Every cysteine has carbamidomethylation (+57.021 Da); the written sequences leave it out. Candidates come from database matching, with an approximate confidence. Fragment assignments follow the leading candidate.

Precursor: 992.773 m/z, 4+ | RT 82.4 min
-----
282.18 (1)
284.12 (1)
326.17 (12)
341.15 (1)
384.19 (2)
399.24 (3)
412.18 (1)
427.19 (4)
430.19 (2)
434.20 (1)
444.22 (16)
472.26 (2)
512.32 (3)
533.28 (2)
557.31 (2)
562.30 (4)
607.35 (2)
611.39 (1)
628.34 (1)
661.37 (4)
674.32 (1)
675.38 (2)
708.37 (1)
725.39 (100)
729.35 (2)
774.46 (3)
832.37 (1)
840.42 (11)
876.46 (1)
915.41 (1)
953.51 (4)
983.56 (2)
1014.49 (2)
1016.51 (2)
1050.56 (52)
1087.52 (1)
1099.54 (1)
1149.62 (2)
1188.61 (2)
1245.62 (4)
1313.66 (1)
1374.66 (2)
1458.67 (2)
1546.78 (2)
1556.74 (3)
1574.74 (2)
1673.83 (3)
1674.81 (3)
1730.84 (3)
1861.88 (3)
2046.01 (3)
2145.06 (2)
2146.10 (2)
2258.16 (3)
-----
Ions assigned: y4 at 444.22, y5 at 557.31, y6 at 628.34, y7 at 725.39, y8 at 840.42, y9 at 953.51, y10 at 1050.56, y11 at 1149.62, b5 at 430.19, b7 at 674.32, b15 at 1574.74, b16 at 1673.83, b17 at 1730.84, b18 at 1861.88, b20 at 2046.01, b21 at 2145.06, b22 at 2258.16, y4-NH3 at 427.19, y7-NH3 at 708.37, b4-H2O at 341.15, b5-H2O at 412.18, b14-NH3 at 1458.67, b14-H2O(2+) at 729.35, b15-H2O at 1556.74, b20-H2O(2+) at 1014.49, PAL internal at 282.18, DPA internal at 284.12, PLD internal at 326.17, PLDPAL internal at 607.35
Rank 1: GETAAIMNDRSVETVVGMLAVLKAGAAYVPLDPALPGDR
Probability correct: 0.90
PTMs: none
Calculated mass: 3967.0547 Da
Bonds covered: 17 of 38
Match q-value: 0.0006
Neutral mass: 3967.063 Da
Residues whose order the peaks leave open: G1-A5, I6-M7, N8-V15, L19-A20, K23-Y28, P36-R39

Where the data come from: Sample conditions: organism: Bacillus sp. Enzymatic digestion was performed using trypsin.